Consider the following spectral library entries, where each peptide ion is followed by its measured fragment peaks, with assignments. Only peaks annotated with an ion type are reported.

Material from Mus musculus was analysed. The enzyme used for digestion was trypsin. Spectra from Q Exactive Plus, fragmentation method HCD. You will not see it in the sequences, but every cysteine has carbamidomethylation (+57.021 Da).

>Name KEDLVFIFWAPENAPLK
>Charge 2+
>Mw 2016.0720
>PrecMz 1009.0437
(141.102 4) int(AP-CO),
(147.113 11) y1,
(159.091 7) immonium W,
(169.097 4) int(AP),
(183.149 16) int(PL-CO),
(199.108 5) int(PE-CO),
(201.123 7) int(DL-CO),
(211.143 9) int(PL),
(227.102 8) int(PE),
(229.118 9) int(DL),
(230.149 4) a2,
(240.134 10) b2-H2O,
(245.075 5) int(ED),
(247.143 4) int(VF),
(258.144 13) b2,
(260.196 4) y2,
(261.159 4) int(FI),
(298.140 6) int(APE),
(328.187 11) int(DLV),
(339.239 4) y3-H2O,
(341.145 11) int(PEN),
(355.161 10) b3-H2O,
(356.142 4) b3-NH3,
(357.249 43) y3,
(358.161 10) int(EDL),
(360.228 4) int(LVF),
(373.172 16) b3,
(412.181 18) int(APEN),
(428.287 15) y4,
(457.229 6) int(EDLV),
(458.262 10) a4,
(468.245 6) b4-H2O,
(475.258 8) int(DLVF),
(486.254 13) b4,
(542.330 16) y5,
(557.329 25) a5,
(567.315 8) b5-H2O,
(585.324 29) b5,
(622.323 4) int(PENAPL),
(665.347 6) b11-NH3++,
(704.400 12) a6,
(714.383 4) b6-H2O,
(732.393 25) b6,
(750.419 4) y7-H2O,
(751.400 11) y7-NH3,
(768.423 100) y7,
(822.438 4) y8-NH3,
(839.461 49) y8,
(845.474 27) b7,
(879.455 7) b15++,
(992.545 14) b8,
(1025.539 38) y9,
(1155.587 4) y10-NH3,
(1172.605 61) y10,
(1178.618 8) b9,
(1249.661 15) b10,
(1285.692 26) y11,
(1432.760 44) y12,
(1531.824 14) y13,
(1644.910 4) y14
Estimated probability: 99%